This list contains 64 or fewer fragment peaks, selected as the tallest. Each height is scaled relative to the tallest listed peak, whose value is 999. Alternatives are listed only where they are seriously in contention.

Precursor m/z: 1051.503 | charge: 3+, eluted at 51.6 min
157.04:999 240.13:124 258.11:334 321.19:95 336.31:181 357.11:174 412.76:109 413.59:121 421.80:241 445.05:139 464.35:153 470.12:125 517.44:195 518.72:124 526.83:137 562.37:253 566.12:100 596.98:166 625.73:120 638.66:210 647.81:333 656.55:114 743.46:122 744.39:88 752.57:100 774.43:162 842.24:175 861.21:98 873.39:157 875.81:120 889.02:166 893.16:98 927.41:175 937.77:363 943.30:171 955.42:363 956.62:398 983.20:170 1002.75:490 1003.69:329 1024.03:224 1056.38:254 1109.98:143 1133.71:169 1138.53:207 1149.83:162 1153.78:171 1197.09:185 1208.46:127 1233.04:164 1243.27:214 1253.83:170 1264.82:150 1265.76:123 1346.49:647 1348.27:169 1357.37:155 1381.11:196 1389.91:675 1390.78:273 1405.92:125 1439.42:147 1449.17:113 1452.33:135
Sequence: STSVSGEIYTLEHNDGSQSDTAVGTVGAGGKK
Reliability: 0.90
Competing matches: none found
Modified residues: none | Matched intensity: 25% | Cleavages seen: 9 of 31 | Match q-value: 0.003 | Observed mass: 3151.487 Da | Residues whose order the peaks leave open: S1-S3, G6-L11, H13-A22, G24-V26, G27-K31
Ion assignments: 258.11: b3-H2O or y2-NH3, 357.11: b4-H2O, 517.44: y6, 774.43: y9, 873.39: y10, 943.30: y20 2+, 1002.75: b31 3+, 1138.53: b11, 1346.49: y27 2+, 1389.91: y28 2+, 1439.42: y29 2+

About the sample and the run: The material is from Mus musculus. Conditions of this sample: strain: Swiss; material: brain synaptic membrane fraction; time: postnatal day 15. The digesting enzyme was trypsin. Instrument: Orbitrap Fusion, HCD. Fragment tolerance: 0.5 m/z.